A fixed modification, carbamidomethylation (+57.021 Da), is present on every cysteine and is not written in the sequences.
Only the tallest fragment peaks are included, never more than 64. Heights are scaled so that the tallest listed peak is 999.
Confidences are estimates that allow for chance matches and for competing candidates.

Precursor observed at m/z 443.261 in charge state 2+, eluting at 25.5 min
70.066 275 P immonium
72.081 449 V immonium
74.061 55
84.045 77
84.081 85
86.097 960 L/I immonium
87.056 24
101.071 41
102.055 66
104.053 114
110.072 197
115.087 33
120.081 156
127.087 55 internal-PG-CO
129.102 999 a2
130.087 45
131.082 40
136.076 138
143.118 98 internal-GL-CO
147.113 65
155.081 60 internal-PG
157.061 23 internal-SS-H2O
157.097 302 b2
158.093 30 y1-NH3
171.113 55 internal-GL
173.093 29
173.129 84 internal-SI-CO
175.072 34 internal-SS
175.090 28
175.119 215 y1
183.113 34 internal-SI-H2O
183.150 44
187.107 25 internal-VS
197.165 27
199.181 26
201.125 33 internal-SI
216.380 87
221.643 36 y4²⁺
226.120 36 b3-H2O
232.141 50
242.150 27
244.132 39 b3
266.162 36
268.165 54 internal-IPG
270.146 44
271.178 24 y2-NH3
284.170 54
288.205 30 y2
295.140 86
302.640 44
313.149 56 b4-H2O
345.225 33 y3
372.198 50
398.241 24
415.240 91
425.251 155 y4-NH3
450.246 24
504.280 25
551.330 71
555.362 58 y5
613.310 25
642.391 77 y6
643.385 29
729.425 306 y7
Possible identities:
* GVSSIPGLR, probability 99%
Mods: none
Calculated mass: 884.5080 Da
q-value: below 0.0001
From protein: sphinganine-1-phosphate aldolase (A0A068Y9K9)
Protein positions: 414-422
Stretches of unproven order: G1-V2

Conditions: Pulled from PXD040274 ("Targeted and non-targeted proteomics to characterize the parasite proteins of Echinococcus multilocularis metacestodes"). The material is from Echinococcus multilocularis. The sample was digested using trypsin. Fragmentation used: HCD.